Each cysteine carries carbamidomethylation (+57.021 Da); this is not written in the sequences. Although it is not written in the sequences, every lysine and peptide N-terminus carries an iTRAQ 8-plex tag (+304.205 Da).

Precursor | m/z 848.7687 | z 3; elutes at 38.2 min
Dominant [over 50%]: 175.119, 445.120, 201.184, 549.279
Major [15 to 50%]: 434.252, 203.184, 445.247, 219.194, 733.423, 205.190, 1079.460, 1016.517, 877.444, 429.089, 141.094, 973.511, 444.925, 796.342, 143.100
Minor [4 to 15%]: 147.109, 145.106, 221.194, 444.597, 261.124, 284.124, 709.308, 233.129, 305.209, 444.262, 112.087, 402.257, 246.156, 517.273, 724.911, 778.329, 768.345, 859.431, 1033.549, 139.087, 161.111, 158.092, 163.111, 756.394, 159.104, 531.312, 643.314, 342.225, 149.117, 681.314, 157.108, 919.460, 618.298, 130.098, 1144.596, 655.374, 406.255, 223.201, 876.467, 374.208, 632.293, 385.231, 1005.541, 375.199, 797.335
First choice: EDCSPADKPYIEEARR
Confidence: 99%
Modified residues: only the fixed ones; Molecular formula: C94[13C]14H174N30[15N]2O36S; Calculated monoisotopic mass: 2543.2900 Da; Precursor error: -2.2 ppm; Explained intensity: 45%; Bonds covered: 8 of 15; Protein match: Carboxymethylenebutenolidase homolog (Cmbl, Q7TP52); Measured neutral mass: 2543.284 Da
Assignments: Imm-R-17 (112.087); y(1)-18 (157.108); y(1)-17 (158.092); y(1) (175.119); int PAD (284.124); cleaved tag (305.209); int PYI (374.208); y(3)-17 (385.231); y(3) (402.257); a(1) (406.255); b(1) (434.252); y(8)^2 (517.273); b(2) (549.279); int PYIEE (632.293); y(5)-17 (643.314); a(3) (681.314); b(3) (709.308); y(9)-17^2 (724.911); y(9)^2 (733.423); b(8)^2 (756.394); a(4) (768.345); b(4)-18 (778.329); b(4) (796.342); b(4) M+1 (797.335); b(10)-18^2 (877.444); y(7)-17 (919.460); y(8)-17 (1016.517); y(8) (1033.549); b(7) (1079.460)

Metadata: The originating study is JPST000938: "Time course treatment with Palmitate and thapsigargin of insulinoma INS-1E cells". This one is from Rattus rattus. Rat INS-1E insulinoma cells were treated with palmitate or thapsigargin over a time course (0, 4, 16, 24 h) in biological duplicate, each set labelled with iTRAQ 8-plex. The study maps the beta-cell proteome response to lipotoxicity and ER stress. Recorded for this sample: material: INS-1E insulinoma cells; strain: INS-1E. Digestion enzyme: trypsin. Fragmentation was carried out by HCD, with LTQ Orbitrap Velos as the instrument.